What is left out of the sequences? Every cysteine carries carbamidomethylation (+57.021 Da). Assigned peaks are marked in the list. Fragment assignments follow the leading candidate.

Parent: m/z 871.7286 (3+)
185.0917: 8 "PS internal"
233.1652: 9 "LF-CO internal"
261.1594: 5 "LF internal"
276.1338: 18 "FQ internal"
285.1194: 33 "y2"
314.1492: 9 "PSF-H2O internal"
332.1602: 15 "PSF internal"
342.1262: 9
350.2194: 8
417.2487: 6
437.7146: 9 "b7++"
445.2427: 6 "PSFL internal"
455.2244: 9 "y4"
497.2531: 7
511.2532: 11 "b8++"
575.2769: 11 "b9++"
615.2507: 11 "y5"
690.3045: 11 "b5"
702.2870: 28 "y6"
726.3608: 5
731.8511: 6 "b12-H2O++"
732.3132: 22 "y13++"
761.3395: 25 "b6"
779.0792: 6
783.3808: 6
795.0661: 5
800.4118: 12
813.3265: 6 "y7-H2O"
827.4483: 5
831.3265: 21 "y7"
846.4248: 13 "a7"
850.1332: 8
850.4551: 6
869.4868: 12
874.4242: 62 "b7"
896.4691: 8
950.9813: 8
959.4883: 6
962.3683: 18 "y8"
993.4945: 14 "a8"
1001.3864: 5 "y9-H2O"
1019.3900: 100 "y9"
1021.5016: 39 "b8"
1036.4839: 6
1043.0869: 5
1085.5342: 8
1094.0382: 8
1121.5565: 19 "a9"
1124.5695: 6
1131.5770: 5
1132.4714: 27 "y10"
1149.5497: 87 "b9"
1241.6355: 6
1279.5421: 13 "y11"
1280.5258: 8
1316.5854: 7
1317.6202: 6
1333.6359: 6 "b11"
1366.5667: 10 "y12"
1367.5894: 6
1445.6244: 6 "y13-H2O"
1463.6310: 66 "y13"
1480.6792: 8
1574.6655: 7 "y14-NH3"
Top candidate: FRCPEALFQPSFLGMESCGIHE as its M+1 isotope, highly likely, 90%
Mods: only the fixed ones | Molecular formula: C115H170N30O34S3 | Calculated monoisotopic mass: 2611.1658 Da | Backbone bonds with an ion: 15 of 21 | Measured neutral mass: 2612.164 Da (M+1 peak)

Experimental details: This sample is of Homo sapiens origin. Sample details: run type: fraction series; material: cell lysate tryptic digest; method: 2D SCX-RP UHPLC-MS/MS, long gradients; fraction: SCX 500 mM salt step. The peptide ions were fragmented by HCD.